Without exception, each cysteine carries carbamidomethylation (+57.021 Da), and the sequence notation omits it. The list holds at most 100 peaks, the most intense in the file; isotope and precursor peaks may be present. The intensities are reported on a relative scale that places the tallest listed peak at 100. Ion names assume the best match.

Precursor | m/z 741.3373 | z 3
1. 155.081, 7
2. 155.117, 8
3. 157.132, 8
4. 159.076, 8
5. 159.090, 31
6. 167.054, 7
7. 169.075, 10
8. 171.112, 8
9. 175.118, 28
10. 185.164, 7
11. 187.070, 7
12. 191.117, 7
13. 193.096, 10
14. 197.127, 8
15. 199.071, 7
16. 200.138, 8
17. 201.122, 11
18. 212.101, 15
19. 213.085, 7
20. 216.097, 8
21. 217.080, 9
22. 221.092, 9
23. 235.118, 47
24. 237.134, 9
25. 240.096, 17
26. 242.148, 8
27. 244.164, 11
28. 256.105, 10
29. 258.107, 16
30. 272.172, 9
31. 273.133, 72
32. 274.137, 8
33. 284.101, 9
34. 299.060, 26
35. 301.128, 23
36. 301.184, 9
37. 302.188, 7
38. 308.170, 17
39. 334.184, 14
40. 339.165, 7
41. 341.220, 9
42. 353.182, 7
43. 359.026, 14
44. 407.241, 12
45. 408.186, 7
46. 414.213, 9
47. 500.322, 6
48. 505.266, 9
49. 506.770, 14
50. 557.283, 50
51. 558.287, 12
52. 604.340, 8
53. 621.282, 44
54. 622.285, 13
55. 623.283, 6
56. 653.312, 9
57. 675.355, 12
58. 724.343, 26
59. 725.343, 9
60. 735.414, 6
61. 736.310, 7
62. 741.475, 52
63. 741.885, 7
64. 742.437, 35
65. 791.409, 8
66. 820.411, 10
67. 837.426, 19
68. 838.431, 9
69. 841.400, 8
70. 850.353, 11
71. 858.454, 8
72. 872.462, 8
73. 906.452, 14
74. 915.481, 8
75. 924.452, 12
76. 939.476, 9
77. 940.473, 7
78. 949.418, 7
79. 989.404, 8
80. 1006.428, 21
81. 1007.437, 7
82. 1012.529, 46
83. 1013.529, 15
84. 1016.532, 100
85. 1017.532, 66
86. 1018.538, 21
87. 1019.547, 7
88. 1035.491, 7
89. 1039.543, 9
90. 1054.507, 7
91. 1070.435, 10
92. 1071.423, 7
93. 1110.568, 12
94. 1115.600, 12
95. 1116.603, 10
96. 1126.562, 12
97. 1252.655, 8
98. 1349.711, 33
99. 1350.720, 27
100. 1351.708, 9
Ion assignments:
175.118	y1 +R
621.282	y5
736.310	y6 +D
850.353	y7 +N
1070.435	y9 +GY
171.112	b2 +GL
308.170	b3 +H
407.241	b4 +V
653.312	b6 +MD
724.343	b7 +A
837.426	b8 +L
924.452	b9 +S
557.283	y5-CH4SO
949.418	y17-NH3 2+
906.452	b9-H2O
1035.491	b10-H2O
558.287	y5-CH4SO isotope
622.285	y5 isotope
623.283	y5 2nd isotope
725.343	b7 isotope
838.431	b8 isotope
Interpretation: GLHVMDALSEVGYNDPAM[+15.9949]MR, 50% or GLHVMDALSEVGYNDPAMM[+15.9949]R, 45%
Too few site-determining ions to place the modification firmly.
Source protein: Uncharacterized protein (NITMOv2_2441, A0A0K2GDA6); Position in protein: 254-273; Species: Nitrospira moscoviensis; Measured neutral mass: 2220.990 Da
Probable co-eluting peptide: NWLETNLPHVPVSEVASTAR (3+, m/z 740.72): b2 301.128, b3 414.213, y6 604.340, y8 820.411, y10 1016.532, y11 1115.600, y12 1252.655, y13 1349.711

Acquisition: Species: Nitrospira moscoviensis. Recorded for this sample: run type: fraction series; strain: M-1; genome: NZ_CP011801.1; material: cells; medium: NOB mineral salts medium with nitrite; setting: membrane bioreactor, steady state; extract: soluble protein fraction, high pH reversed-phase fractionated; fraction: high pH fraction 6. The protein sample was treated with trypsin for digestion. Note that the instrument was Q Exactive.